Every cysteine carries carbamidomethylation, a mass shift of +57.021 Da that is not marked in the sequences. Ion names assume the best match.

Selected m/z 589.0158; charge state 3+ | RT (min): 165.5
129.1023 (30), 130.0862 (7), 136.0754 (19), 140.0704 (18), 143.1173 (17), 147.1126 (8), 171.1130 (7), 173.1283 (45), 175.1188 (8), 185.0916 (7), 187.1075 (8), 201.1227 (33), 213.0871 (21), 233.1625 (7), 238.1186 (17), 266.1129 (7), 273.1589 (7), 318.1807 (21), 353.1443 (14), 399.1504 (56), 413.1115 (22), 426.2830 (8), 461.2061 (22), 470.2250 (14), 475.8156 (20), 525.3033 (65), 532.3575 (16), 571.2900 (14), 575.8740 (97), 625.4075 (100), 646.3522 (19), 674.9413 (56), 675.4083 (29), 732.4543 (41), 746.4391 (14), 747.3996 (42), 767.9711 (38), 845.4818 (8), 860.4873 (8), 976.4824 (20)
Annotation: y1+ (175.1188) | y7++ (426.2830) | y8++ (475.8156) | y9++ (532.3575) | y10++ (575.8740) | y11++ (625.4075) | y12++ (674.9413) | y13++ (732.4543) | y14++ (767.9711) | b2-H2O+ (213.0871) | b4-H2O+ (399.1504) | internal SL-CO (173.1283) | internal VS (187.1075) | internal SL (201.1227)
Best hit: ETADVVSLVVVKPRPR [99%]
PTMs: none
Formula: C78H137N23O23
Monoisotopic mass: 1764.0258 Da
Error: -0.1 ppm
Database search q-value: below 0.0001
Precursor neutral mass: 1764.026 Da
Order taken from the database: E1-T2, V10-P15

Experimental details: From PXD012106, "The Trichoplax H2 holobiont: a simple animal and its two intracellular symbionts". Source species: Trichoplax sp. H2. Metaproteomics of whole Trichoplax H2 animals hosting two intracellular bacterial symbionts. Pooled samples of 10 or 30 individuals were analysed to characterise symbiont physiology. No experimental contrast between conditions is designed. Conditions of this sample: material: whole animals. Enzymatic digestion was performed using trypsin. Instrument used: Q Exactive. Fragmentation used: HCD.